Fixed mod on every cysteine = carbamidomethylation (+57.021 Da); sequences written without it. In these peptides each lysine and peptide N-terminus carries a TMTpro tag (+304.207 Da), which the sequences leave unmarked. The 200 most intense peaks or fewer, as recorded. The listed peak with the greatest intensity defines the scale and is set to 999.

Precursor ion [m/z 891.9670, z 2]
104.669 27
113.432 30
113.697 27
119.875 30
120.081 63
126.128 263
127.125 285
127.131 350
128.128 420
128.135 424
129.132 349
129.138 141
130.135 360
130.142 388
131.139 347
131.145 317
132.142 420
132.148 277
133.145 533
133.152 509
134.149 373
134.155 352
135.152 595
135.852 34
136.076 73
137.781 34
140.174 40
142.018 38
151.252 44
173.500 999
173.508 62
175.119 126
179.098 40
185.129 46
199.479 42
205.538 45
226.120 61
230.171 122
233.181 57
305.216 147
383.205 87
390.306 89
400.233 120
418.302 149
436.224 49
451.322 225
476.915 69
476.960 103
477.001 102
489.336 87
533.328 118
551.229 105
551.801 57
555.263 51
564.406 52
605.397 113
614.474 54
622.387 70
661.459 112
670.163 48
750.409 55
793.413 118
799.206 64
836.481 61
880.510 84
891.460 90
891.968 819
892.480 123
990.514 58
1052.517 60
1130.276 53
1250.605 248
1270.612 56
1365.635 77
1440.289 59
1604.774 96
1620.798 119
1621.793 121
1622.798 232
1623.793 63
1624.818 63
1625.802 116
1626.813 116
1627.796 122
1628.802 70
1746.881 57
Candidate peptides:
  IDEMVCFALPQR: firm, 99%
Mods: only the fixed ones
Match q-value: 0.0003
Protein match: ATPase family AAA domain-containing protein 3A (Atad3a, Q925I1)
Location: 466-477
Order taken from the database: E3-M4, V5-C6, F7-A8, P10-Q11
Interpreted peaks:
120.081,Imm-F
126.128,reporter
127.125,reporter
127.131,reporter
128.128,reporter
128.135,reporter
129.132,reporter
129.138,reporter
130.135,reporter
130.142,reporter
131.139,reporter
131.145,reporter
132.142,reporter
132.148,reporter
133.145,reporter
133.152,reporter
134.149,reporter
134.155,reporter
135.152,reporter
175.119,y1
305.216,whole tag
383.205,y3-NH3
390.306,a1
400.233,y3
418.302,b1
533.328,b2
793.413,b4
891.968,parent++
990.514,y8
1052.517,b6
1250.605,y10
1270.612,b8
1365.635,y11

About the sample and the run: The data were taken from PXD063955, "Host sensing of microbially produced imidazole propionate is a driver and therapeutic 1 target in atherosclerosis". Sample origin: Mus musculus. The study tests whether the microbial metabolite imidazole propionate (ImP) drives atherosclerosis through the imidazoline-1 receptor in myeloid cells. Mouse bone marrow-derived macrophages and embryonic fibroblasts were treated in vitro with or without ImP (10 µM), with or without the receptor antagonist AGN192403, for 3 h, then analysed by proteomics and phosphoproteomics. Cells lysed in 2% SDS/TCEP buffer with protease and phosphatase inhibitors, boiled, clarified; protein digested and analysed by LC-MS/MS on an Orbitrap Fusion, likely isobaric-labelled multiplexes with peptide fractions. The proteins had been digested by trypsin. Spectra were recorded on Orbitrap Fusion using HCD fragmentation.